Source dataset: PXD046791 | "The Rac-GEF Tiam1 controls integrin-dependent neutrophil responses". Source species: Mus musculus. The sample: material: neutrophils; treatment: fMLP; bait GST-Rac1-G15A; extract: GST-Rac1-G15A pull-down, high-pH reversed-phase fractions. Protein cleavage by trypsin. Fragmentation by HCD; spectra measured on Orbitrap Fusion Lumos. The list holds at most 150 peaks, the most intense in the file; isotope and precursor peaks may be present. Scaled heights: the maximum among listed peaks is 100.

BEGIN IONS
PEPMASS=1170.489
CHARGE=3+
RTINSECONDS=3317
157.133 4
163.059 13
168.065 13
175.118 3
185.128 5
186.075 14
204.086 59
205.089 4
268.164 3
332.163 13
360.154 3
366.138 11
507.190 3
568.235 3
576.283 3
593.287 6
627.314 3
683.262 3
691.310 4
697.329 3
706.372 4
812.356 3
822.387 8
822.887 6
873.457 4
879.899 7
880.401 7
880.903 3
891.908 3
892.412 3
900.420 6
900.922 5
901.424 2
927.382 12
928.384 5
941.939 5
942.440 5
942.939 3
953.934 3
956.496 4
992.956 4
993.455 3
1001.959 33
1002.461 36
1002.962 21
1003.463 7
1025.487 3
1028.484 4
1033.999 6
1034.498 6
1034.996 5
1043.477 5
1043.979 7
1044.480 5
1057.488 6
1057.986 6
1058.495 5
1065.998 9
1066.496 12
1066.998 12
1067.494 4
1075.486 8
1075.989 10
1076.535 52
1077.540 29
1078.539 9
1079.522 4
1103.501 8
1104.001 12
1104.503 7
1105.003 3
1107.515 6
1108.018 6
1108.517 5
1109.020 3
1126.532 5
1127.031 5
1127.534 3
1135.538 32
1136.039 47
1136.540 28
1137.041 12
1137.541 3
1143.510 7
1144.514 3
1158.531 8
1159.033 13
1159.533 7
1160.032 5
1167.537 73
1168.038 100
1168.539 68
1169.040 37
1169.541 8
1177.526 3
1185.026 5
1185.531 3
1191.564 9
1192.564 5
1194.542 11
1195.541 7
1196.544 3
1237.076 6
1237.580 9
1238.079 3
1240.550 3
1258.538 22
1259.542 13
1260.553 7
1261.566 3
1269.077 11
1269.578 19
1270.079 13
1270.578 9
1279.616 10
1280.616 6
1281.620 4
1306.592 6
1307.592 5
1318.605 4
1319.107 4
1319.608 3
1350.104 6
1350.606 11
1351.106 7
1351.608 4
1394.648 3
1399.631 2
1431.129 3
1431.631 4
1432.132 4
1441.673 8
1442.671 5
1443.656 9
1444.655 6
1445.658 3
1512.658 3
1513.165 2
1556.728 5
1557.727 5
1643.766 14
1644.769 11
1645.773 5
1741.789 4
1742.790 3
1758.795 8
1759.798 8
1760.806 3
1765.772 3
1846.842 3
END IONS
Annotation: y(1) 175.118, y(7) 873.457, y(9) 1103.501, y(15)(2+) 900.420, b(2) 185.128, b(3) 332.163, b(5) 576.283, b(6) 691.310, b(9) 1028.484, b(10) 1143.510, b(11) 1258.538, b(15) 1741.789, y(15)-NH3(2+) 891.908, b(3)-CH4SO 268.164, b(6)-CH4SO 627.314, b(11)-CH4SO 1194.542, a(2) 157.133, HexNAc-2H2O 168.065, HexNAc-H2O 186.075, HexNAc 204.086, HexHexNAc 366.138, Y0(2+) 1065.998, Y1(2+) 1167.537, Y2(2+) 1269.077, Y3(2+) 1350.104, Y4(2+) 1431.129, int. PFD 360.154, int. M[Oxidation]PFD 507.190, int. PFDSLH 697.329, HexNAc isotope 205.089, y(15)-NH3(2+) isotope 892.412, y(15)(2+) isotope 900.922, y(15)(2+) 2nd isotope 901.424, Y0(2+) isotope 1066.496, Y0(2+) 2nd isotope 1066.998, Y0(2+) 3rd isotope 1067.494, y(9) isotope 1104.503, b(10) isotope 1144.514, Y1(2+) isotope 1168.038, Y1(2+) 2nd isotope 1168.539, Y1(2+) 3rd isotope 1169.040, b(11)-CH4SO isotope 1195.541, b(11)-CH4SO 2nd isotope 1196.544, b(11) isotope 1259.542, b(11) 2nd isotope 1260.553, b(11) 3rd isotope 1261.566, Y2(2+) isotope 1269.578, Y2(2+) 2nd isotope 1270.079, Y2(2+) 3rd isotope 1270.578, Y3(2+) isotope 1350.606, Y3(2+) 2nd isotope 1351.106, Y3(2+) 3rd isotope 1351.608, Y4(2+) isotope 1431.631, Y4(2+) 2nd isotope 1432.132, b(15) isotope 1742.790
Peptide call: ALM[Oxidation]PFDSLHDDPC[Carbamidomethyl]LLTN[Glycan:HexNAc2Hex6]R
Match confidence: fairly high
Other possibilities: none
Mods: oxidation on M3, carbamidomethylation on C13 and an N-glycan of composition HexNAc2Hex6 on N17; Chemical formula: C143H229N27O70S2; Calculated mass: 3508.4631 Da; Share of listed intensity explained: 47%; Bonds covered: 9 of 17; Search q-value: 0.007; Species: Mus musculus; Neutral mass: 3508.445 Da